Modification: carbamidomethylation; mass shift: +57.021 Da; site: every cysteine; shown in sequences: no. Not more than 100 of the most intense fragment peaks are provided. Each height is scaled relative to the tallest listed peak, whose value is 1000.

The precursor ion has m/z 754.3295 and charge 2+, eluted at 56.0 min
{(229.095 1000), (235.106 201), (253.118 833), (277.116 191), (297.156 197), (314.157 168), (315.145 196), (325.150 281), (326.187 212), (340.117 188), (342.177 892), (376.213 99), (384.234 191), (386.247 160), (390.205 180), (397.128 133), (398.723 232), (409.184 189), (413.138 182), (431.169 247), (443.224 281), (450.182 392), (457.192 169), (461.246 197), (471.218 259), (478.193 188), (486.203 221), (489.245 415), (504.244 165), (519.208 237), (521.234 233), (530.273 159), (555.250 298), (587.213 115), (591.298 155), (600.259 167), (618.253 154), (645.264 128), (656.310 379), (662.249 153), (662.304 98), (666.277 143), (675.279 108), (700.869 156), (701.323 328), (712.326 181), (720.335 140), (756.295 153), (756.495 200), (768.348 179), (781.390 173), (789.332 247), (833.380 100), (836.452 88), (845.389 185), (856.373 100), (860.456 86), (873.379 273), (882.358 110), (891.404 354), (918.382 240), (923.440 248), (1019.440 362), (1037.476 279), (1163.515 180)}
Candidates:
* NNLFTEGGGFMSSF (99%)
PTMs: none
Molecular formula: C67H94N16O22S
Bond coverage: 9 of 13
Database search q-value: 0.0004
Measured neutral mass: 1506.644 Da
Residues whose order the peaks leave open: M11-S12, S13-F14
Labelled peaks: [(229.095, "b2"), (235.106, "y2-H2O"), (253.118, "y2"), (325.150, "b3-NH3"), (342.177, "b3"), (489.245, "b4"), (600.259, "y5-H2O"), (618.253, "y5"), (675.279, "y6"), (701.323, "b6-H2O"), (789.332, "y8"), (833.380, "b8"), (873.379, "b9-NH3"), (918.382, "y9"), (1019.440, "b10-H2O"), (1037.476, "b10")]

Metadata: The biological material was derived from Arabidopsis thaliana. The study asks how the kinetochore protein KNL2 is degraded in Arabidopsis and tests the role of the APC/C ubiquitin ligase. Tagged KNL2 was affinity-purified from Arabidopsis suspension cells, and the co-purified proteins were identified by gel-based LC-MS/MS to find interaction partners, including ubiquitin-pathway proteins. Recorded for this sample: extract: IgG bead affinity purification, in-gel tryptic digest. Cleaved with trypsin. Spectra were acquired on maXis.